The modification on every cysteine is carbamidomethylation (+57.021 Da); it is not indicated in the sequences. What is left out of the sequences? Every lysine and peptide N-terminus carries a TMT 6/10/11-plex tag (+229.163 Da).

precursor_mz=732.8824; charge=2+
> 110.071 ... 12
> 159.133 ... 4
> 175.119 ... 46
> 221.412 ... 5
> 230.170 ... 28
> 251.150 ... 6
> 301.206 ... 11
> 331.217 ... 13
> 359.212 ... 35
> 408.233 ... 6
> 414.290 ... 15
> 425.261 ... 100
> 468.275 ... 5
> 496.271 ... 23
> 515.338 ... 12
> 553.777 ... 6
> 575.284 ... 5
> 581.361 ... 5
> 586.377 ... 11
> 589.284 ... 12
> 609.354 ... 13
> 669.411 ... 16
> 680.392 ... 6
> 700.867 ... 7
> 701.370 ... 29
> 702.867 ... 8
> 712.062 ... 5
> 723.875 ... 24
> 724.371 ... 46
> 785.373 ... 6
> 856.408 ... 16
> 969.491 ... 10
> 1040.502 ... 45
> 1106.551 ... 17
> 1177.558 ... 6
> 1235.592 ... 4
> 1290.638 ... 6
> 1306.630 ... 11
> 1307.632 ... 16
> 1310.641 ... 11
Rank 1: EHLANMDHLR (99%)
Formula: C59[13C]4H102N19[15N]O18S
Error: -0.3 ppm
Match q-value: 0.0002
Protein match: Protein translocase subunit SecA (secA, A0A6P1ZP92)
Location: 722-731
Protein's organism: Oceanidesulfovibrio marinus
Assigned peaks: 110.071 immonium H | 175.119 y1 | 230.170 intact tag | 251.150 int HL | 331.217 a1 | 359.212 b1 | 408.233 y3-NH3 | 425.261 y3 | 468.275 a2 | 496.271 b2 | 553.777 y9^2+ | 581.361 a3 | 589.284 b8^2+ | 609.354 b3 | 680.392 b4 | 723.875 prec-H2O^2+ | 724.371 prec-NH3^2+ | 785.373 y6 | 856.408 y7 | 969.491 y8 | 1040.502 b7 | 1106.551 y9 | 1177.558 b8 | 1290.638 b9

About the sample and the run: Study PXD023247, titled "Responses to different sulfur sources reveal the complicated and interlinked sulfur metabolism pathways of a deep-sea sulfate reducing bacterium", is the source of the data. The sample was sourced from Oceanidesulfovibrio marinus. The sample: run type: fraction series; strain: CS1; material: cells. Proteins were cut into peptides with trypsin. Which instrument and fragmentation? Q Exactive Plus and HCD.